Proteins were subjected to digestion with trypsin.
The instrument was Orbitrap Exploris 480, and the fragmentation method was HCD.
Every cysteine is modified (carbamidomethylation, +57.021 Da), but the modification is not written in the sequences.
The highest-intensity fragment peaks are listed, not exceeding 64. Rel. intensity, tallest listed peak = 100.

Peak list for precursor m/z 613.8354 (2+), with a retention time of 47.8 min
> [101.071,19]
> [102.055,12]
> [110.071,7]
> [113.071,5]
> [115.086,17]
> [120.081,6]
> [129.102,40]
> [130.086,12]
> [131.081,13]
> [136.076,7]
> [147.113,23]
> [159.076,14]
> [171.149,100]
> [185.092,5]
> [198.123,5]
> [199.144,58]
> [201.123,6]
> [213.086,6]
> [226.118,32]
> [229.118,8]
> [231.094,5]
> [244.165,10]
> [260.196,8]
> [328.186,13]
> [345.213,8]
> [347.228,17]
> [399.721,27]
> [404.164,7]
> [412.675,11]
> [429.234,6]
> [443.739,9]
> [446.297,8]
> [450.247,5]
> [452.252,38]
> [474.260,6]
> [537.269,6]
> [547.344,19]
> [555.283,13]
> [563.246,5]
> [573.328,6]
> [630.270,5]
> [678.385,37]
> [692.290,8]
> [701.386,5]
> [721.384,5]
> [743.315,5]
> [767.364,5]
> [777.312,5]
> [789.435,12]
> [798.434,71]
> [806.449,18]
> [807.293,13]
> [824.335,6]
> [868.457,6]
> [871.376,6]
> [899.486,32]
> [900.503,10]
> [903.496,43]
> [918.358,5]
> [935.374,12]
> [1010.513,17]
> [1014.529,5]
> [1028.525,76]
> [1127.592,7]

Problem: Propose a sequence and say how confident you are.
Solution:
#1 VVETPQVETPK (99%)

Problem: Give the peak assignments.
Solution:
* 101.07 = Imm-Q
* 102.06 = Imm-E
* 129.10 = y1-H2O
* 130.09 = y1-NH3
* 147.11 = y1
* 171.15 = a2
* 198.12 = int(PQ-CO)
* 199.14 = b2
* 201.12 = int(VE-CO)
* 226.12 = int(PQ)
* 229.12 = int(VE)
* 244.17 = y2
* 328.19 = b3
* 345.21 = y3
* 399.72 = y7 2+
* 429.23 = b4
* 450.25 = y8 2+
* 474.26 = y4
* 573.33 = y5
* 701.39 = y6
* 798.43 = y7
* 899.49 = y8
* 1010.51 = y9-H2O
* 1028.53 = y9
* 1127.59 = y10
Looks chimeric with: ASM[Oxidation]KEEDQPQMTVSLK [z=3] - b2 159.08, y2 260.20, y3 347.23, y4 446.30, y5 547.34, b5 563.25, y6 678.39, b6 692.29, y7 806.45, y8 903.50, b8 935.37